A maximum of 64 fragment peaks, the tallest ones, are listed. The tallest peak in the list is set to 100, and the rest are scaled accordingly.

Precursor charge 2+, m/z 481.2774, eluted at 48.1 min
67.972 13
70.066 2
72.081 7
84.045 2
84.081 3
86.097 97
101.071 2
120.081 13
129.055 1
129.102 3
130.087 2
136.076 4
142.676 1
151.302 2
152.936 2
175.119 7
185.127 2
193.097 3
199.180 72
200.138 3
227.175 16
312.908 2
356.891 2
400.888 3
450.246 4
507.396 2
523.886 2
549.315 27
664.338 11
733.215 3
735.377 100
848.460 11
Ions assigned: 175.119 = y1 +R, 450.246 = y3 +FQ, 549.315 = y4 +V, 664.338 = y5 +D, 735.377 = y6 +A, 848.460 = y7 +I, 227.175 = b2 +II, 199.180 = a2, 185.127 = int. IA, 72.081 = imm V, 84.045 = imm Q-NH3, 86.097 = imm L/I, 101.071 = imm Q, 120.081 = imm F
Putative peptide: IIADVFQR
How sure: 0.99
Runners-up: none
Chemical formula: C44H72N12O12
Calculated mass: 960.5393 Da
Precursor mass error: +1.0 ppm
Bond coverage: 6 of 7
Precursor neutral mass: 960.540 Da

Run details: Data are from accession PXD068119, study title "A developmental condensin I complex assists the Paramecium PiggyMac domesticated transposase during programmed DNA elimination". This sample is of Paramecium tetraurelia origin. Digested with trypsin. Mass spectrometer: timsTOF Pro 2.